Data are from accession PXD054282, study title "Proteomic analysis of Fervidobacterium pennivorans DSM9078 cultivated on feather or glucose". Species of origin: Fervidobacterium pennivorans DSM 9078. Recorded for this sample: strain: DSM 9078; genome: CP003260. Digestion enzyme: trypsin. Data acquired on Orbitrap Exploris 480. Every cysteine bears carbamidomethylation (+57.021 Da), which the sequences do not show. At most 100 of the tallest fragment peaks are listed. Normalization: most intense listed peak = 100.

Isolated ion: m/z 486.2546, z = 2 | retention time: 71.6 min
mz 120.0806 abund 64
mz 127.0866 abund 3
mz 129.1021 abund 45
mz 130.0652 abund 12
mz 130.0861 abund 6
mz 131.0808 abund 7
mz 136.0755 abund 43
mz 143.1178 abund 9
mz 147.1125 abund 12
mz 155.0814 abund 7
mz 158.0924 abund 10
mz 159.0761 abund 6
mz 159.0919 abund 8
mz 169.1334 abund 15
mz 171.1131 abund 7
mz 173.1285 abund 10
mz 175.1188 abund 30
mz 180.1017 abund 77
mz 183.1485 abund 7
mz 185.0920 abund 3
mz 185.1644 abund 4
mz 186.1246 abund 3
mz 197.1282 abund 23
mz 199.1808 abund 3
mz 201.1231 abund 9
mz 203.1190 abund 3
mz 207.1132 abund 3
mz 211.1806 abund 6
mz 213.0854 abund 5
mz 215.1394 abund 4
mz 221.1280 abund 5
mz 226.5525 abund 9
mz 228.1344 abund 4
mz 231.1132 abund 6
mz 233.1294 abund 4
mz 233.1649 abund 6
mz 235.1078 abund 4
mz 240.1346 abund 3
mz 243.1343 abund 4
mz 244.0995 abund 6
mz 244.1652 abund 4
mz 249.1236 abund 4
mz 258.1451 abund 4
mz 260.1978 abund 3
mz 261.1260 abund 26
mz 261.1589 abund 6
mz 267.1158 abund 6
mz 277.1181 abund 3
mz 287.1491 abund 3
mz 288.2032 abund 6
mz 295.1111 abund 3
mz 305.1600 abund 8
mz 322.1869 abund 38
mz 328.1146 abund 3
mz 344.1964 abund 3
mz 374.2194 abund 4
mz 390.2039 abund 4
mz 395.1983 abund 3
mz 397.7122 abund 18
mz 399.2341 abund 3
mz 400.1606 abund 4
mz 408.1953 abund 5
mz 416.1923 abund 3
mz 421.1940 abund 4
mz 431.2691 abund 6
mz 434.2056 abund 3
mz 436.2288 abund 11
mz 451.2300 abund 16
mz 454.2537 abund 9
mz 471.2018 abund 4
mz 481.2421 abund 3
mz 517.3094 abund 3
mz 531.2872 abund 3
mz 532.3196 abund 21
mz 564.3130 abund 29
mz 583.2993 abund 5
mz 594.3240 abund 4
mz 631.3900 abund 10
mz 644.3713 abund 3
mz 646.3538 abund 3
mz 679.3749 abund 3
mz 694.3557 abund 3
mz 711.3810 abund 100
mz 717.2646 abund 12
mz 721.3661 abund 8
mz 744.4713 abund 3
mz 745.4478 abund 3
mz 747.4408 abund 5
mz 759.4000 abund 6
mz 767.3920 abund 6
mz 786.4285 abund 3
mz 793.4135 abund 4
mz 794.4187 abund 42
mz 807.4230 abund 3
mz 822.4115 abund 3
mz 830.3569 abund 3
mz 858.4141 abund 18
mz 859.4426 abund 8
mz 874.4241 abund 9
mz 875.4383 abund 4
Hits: {"IM[Oxidation]FIEFR": "very strong"}
Modified residues: oxidation on M2
Molecular formula: C46H70N10O11S
Theoretical neutral mass: 970.4946 Da
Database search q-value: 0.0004
Fragment assignments: y1 175.1188, y2 322.1869, y3 451.2300, y4 564.3130, y5 711.3810, y6 858.4141, b2 261.1260, b3 408.1953, y1-NH3 158.0924, y2-NH3 305.1600, y3-NH3 434.2056, y5-NH3 694.3557, y6-CH4SO 794.4187, y6-NH3++ 421.1940, b2-CH4SO 197.1282, b3-CH4SO 344.1964, a2 233.1294, parent-CH4SO++ 454.2537, int(FIE) 390.2039, imm F 120.0806